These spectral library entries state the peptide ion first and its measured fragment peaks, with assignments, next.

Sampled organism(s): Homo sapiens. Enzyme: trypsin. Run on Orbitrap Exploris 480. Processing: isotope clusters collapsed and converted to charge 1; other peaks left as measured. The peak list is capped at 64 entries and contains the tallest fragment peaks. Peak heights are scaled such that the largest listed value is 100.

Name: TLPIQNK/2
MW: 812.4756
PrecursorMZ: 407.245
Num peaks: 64
110.0614 2
110.0712 20
120.0809 6
123.9886 2
125.9848 3
128.0713 4
129.1021 13 y1-H2O
130.0864 8 y1-NH3
136.0755 5
142.1229 3
143.1176 5
147.0770 4
147.1127 13 y1
155.0935 4
169.1337 2
175.1188 4
178.0536 4
183.1494 2
187.1440 100 a2
192.9985 8
194.9941 11
207.1131 3
210.0251 18
211.0088 12
212.0212 25
213.0052 15
215.1388 12 b2
226.6993 3
233.1654 4
246.1807 7
251.1489 4
261.1589 3 y2
292.1525 3
294.1470 3
301.1584 12
308.1697 4
319.1234 2
334.1876 3
352.1981 11
354.1192 6
355.1977 3
356.1352 9
357.6982 5
372.1886 3 y3-NH3
389.2142 3 y3
399.2199 5
437.1919 4
446.2394 2
450.2473 4
455.2007 3
462.2349 5
464.2444 4
466.2462 2
474.2440 3
492.2560 3
502.2975 2 y4
570.2708 2
578.3059 3
581.2921 2
583.2991 5
599.2897 12
599.3461 19 y5
599.3653 14
601.3079 17
Estimated confidence: very likely, 95%

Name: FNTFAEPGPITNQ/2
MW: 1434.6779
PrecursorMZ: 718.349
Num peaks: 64
110.0715 8
120.0806 12 immonium F
129.1020 10
147.0764 20 y1
149.0230 8
159.0922 13
159.1126 100
175.1190 23
185.1282 8
187.1075 23
204.1343 21
216.0976 12
217.0800 16
244.0924 8 y2-NH3
261.1196 10 y2
262.1185 10 b2
319.1610 25
337.2240 11
345.1508 12
359.1538 12
359.2386 17
362.1674 9 y3
363.1659 15 b3
365.2189 9
448.2562 11
457.2122 9
472.2393 9
563.2529 12
572.3008 9 y5
679.8187 9
692.3044 8 b6-H2O
700.3731 11
701.3602 9
709.3486 11
710.3146 9 b6
726.3773 86 y7
741.3673 10
800.3053 9
801.3140 18
811.4131 10
818.3256 16
819.3282 16
878.4323 8
913.4041 19
915.4005 10
923.4240 9
932.4191 14
1024.4728 14
1045.4977 17
1108.5389 36
1206.5945 11
1207.6084 42
1292.6447 25
1306.6750 44
1338.6279 9
1356.6404 64
1469.7260 29
1492.7477 51
1622.8021 13
1684.8108 11
1686.7974 35
1708.8447 23
1804.8568 23
1822.8882 39
Estimated confidence: near certain, 99%

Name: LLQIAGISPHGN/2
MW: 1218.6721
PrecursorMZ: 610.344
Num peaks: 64
120.0818 2
133.0607 39 y1
136.0768 2
149.0449 4
174.0881 2
175.1197 2
178.0526 4
187.1440 7
199.1805 5 a2
202.0823 9
214.1554 2
215.1382 4
221.0846 12
227.1754 3 b2
229.1193 3
239.0950 10
242.1499 7 internal IAG
246.1449 10
258.1081 7
281.0506 7
285.0086 6
299.0615 13
327.1406 3 y3
331.1243 6
342.1660 5
355.0696 100
355.2303 9 b3
359.1631 4
371.1913 10
398.2410 3
400.9837 3
402.1613 6
415.0362 9
418.9962 2
424.1930 7 y4
455.1880 2
456.1755 2
473.1995 9
484.2774 2
485.2267 4
489.0536 3
502.2340 2
503.2457 3
511.2228 7 y5
528.2410 2
586.2223 4
587.2141 4
604.2377 12
616.3332 3
681.3260 9 y7
700.2983 6
717.3228 7
752.3693 13 y8
790.4581 14
828.3749 2
845.3814 2
865.4562 7 y9
957.4002 5
974.4268 12
975.5017 4 y10-H2O
976.4808 3 y10-NH3
1005.5347 5
1006.5165 2
1220.6289 46
Estimated confidence: near certain, 99%

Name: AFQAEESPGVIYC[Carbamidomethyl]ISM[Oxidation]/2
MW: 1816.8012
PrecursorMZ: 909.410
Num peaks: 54
120.0809 9 immonium F
129.1023 14
133.0439 6 immonium C(cam)
136.0763 16 immonium Y
166.0529 31 y1
178.0523 7
180.4182 5
189.0871 11 y2-CH4SO
210.0253 6
219.1132 9 b2
226.7066 22
235.0750 9 y2-H2O
253.0852 100 y2
254.1503 8 internal PGV
276.1353 10 internal FQ
288.2002 7
324.1010 11 internal YC[Carbamidomethyl]
329.1458 6 internal QAE
341.2193 12
341.4936 5
346.1761 13
347.1740 22 b3
366.1692 16 y3
367.2356 9 internal PGVI
418.2086 13 b4
437.1845 36 internal IYC[Carbamidomethyl]
526.2016 19 y4
530.3001 11 internal PGVIY
547.2501 17 b5
666.3591 6
676.2958 9 b6
678.8767 8
689.2697 21 y5
690.3223 6
691.3245 8
745.3236 12 b7-H2O
753.4227 7
763.3304 13 b7
764.3387 14
796.9009 8
802.3478 7 y6
803.3727 9
804.4135 7
890.4467 8
900.9269 7
999.4774 7
1016.4751 31 b10
1055.4974 48 y9
1077.5905 29
1129.5577 21 b11
1142.5334 9 y10
1274.5437 7
1278.6390 7
1346.7423 8
Estimated confidence: near certain, 99%

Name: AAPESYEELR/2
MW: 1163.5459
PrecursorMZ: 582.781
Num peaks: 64
110.0707 5
115.0869 3 a2
119.0814 2
120.0807 2
129.1021 5
130.0862 2
133.0437 2
136.0757 3 immonium Y
144.0472 6
147.1124 5
156.0774 3
157.0976 4
159.0925 2
160.0433 3
167.0810 2
175.1191 3 y1
176.0203 3
178.0531 55
185.0920 4
185.1647 2
194.0484 4
199.1079 5
201.1237 2
205.0638 31
210.0250 9
212.1029 4
226.0205 3
226.1183 2
226.7115 4
227.1017 7
240.1342 6 b3
260.0405 3
276.1377 18
279.1336 100
286.1212 2
288.2035 3 y2
296.1247 2
304.1324 99
314.1337 2
334.1942 2
337.0720 3
338.0553 2
355.0802 8
378.2024 2
387.0545 4
403.0500 2
408.2205 2
417.2464 1 y3
502.7401 4 y8-H2O++
546.2859 2 y4
547.2927 3
573.7991 2
652.2975 4
709.3582 3 y5
714.4112 4
788.4301 2
789.4129 2
796.3838 22 y6
852.4090 4
925.4240 10 y7
981.4524 6
1022.4772 56 y8
1068.4821 12
1165.5276 20
Estimated confidence: near certain, 99%